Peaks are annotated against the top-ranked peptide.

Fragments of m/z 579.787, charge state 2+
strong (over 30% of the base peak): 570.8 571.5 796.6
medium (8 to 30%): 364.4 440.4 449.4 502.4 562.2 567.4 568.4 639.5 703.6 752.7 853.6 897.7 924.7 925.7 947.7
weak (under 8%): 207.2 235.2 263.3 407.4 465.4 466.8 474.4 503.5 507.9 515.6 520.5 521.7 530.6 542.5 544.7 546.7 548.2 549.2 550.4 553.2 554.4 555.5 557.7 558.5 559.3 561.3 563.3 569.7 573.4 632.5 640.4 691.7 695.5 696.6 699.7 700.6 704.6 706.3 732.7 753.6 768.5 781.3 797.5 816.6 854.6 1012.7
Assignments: 568.4 y4; 639.5 y5 +A; 752.7 y6 +I; 853.6 y7 +T; 924.7 y8 +A; 407.4 b4; 520.5 b5 +I; 1012.7 b9; 502.4 b5-H2O; 573.4 b6-H2O; 207.2 a2; 570.8 parent-H2O++; 503.5 b5-H2O iso1; 640.4 y5 iso1; 753.6 y6 iso1; 854.6 y7 iso1; 925.7 y8 iso1
Call: AYATIAEYEK (confidence 0.99)
Matched intensity: 34%; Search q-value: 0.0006; Order taken from the database: A1-Y2, E7-E9

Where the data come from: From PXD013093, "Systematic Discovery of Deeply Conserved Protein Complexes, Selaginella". The sample is from Selaginella moellendorffii. Sample conditions: run type: fraction series; material: green tissue; extract: native protein extract, size exclusion chromatography; fraction: SEC fraction 23. Digestion of the proteins employed trypsin. Instrument used: Orbitrap Fusion Lumos. Fragment m/z values are accurate only to about 0.5.